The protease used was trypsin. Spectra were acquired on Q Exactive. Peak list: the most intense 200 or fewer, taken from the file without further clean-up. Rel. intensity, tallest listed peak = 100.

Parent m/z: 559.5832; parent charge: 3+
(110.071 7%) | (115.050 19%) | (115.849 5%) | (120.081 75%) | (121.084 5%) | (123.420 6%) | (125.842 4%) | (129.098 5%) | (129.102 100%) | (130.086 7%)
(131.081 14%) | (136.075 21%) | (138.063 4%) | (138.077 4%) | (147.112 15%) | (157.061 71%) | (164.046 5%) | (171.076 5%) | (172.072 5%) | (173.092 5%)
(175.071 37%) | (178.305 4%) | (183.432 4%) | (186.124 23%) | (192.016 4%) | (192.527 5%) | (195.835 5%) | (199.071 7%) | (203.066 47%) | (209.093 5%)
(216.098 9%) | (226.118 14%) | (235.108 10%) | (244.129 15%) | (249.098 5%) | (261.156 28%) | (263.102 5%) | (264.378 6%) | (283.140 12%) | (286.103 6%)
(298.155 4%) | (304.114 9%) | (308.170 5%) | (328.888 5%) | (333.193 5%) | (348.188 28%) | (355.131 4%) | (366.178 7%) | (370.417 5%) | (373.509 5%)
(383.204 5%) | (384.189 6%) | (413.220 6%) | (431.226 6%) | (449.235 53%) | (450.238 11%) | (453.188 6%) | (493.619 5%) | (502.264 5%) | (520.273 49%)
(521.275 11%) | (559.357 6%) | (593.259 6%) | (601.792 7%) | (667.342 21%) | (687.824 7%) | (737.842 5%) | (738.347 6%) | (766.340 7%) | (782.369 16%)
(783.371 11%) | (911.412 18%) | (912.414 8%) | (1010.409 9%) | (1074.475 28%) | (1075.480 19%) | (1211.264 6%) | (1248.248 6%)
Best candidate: SDTNGKYEDFATSNK
Chance of being right: 99%
Modifications: none; Mass error: -2.9 ppm; Matched intensity: 71%; Bond coverage: 12 of 14; Neutral mass: 1675.728 Da; Order not fixed by the main ion series: S1-D2, N4-G5
Marked peaks:
120.081 Imm-F
121.084 Imm-F M+1
129.102 y1-H2O
130.086 y1-NH3
131.081 y2(2+)
136.075 Imm-Y
147.112 y1
172.072 int NG
173.092 int AT
175.071 a2
186.124 int GK
203.066 b2
216.098 int TN
235.108 int DF-CO
244.129 y2-NH3
261.156 y2
263.102 int DF
286.103 b3-H2O
304.114 b3
348.188 y3
431.226 y4-H2O
449.235 y4
450.238 y4 M+1
502.264 y5-H2O
520.273 y5
521.275 y5 M+1
601.792 y10(2+)
667.342 y6
737.842 y13(2+)
738.347 a7
766.340 b7
782.369 y7
783.371 y7 M+1
911.412 y8
912.414 y8 M+1
1010.409 b9
1074.475 y9
1075.480 y9 M+1